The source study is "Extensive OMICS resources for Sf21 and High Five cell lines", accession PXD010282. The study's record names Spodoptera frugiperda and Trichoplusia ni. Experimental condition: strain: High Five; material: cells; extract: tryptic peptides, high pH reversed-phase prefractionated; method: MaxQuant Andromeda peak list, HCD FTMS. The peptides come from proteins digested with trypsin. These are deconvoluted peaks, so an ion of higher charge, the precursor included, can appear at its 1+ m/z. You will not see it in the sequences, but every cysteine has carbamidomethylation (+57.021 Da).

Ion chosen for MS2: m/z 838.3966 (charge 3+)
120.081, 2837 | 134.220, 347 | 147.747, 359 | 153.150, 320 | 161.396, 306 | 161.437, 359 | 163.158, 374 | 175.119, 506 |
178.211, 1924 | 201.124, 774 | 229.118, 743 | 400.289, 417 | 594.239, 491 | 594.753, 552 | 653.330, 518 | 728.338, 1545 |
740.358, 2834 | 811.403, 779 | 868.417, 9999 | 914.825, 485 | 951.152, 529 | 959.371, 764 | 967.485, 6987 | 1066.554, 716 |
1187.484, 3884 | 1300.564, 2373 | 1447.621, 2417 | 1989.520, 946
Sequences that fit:
1) DIAYHQPSCDLFVVGASSEVYR [0.99]
Modifications: only the fixed ones; Elemental formula: C111H165N29O36S; Calculated monoisotopic mass: 2512.1693 Da; Mass error: -0.5 ppm; Matched intensity: 83%; Bonds covered: 11 of 21; Taxon: Trichoplusia ni; Neutral mass: 2512.168 Da
Peaks accounted for:
120.081, 2837 imm. F | 134.220, 347 ? | 147.747, 359 ? | 153.150, 320 ? | 161.396, 306 ? | 161.437, 359 ? | 163.158, 374 ? | 175.119, 506 y1 |
178.211, 1924 ? | 201.124, 774 a2 | 229.118, 743 b2 | 400.289, 417 ? | 594.239, 491 b10^2 | 594.753, 552 ? | 653.330, 518 y5 | 728.338, 1545 b6 |
740.358, 2834 y6 | 811.403, 779 y7 | 868.417, 9999 y8 | 914.825, 485 ? | 951.152, 529 ? | 959.371, 764 ? | 967.485, 6987 y9 | 1066.554, 716 y10 |
1187.484, 3884 b10 | 1300.564, 2373 b11 | 1447.621, 2417 b12 | 1989.520, 946 ?